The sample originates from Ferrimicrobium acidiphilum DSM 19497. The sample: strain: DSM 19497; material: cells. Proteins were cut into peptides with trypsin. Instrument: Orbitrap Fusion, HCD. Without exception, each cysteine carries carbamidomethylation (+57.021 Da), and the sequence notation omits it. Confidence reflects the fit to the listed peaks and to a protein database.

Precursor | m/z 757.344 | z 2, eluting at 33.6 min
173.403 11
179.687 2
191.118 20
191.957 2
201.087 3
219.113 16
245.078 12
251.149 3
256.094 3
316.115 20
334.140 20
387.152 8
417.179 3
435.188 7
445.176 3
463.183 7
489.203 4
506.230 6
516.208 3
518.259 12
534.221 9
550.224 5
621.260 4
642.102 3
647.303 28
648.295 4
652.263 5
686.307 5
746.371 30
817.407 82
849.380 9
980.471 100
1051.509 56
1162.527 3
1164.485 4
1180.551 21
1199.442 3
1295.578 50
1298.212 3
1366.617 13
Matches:
* FADEAYAVERDDL: confident
Formula: C66H96N16O25 | Calculated monoisotopic mass: 1512.6733 Da | Share of listed intensity explained: 90% | Bond coverage: 9 of 12 | Source protein: Serine--tRNA ligase (serS, A0A0D8FR43) | Protein positions: 226-238 | Protein's organism: Ferrimicrobium acidiphilum | Neutral mass: 1512.673 Da
Peak labels:
173.403 11 unknown
179.687 2 unknown
191.118 20 a2
191.957 2 unknown
201.087 3 internal-EA
219.113 16 b2
245.078 12 internal-DE
251.149 3 unknown
256.094 3 unknown
316.115 20 internal-ADE
334.140 20 b3
387.152 8 internal-ADEA
417.179 3 unknown
435.188 7 a4
445.176 3 b4-H2O
463.183 7 b4
489.203 4 unknown
506.230 6 a5
516.208 3 b5-H2O
518.259 12 y4
534.221 9 b5
550.224 5 unknown
621.260 4 unknown
642.102 3 unknown
647.303 28 y5
648.295 4 y11^2
652.263 5 unknown
686.307 5 unknown
746.371 30 y6
817.407 82 y7
849.380 9 b8-H2O
980.471 100 y8
1051.509 56 y9
1162.527 3 unknown
1164.485 4 unknown
1180.551 21 y10
1199.442 3 unknown
1295.578 50 y11
1298.212 3 unknown
1366.617 13 y12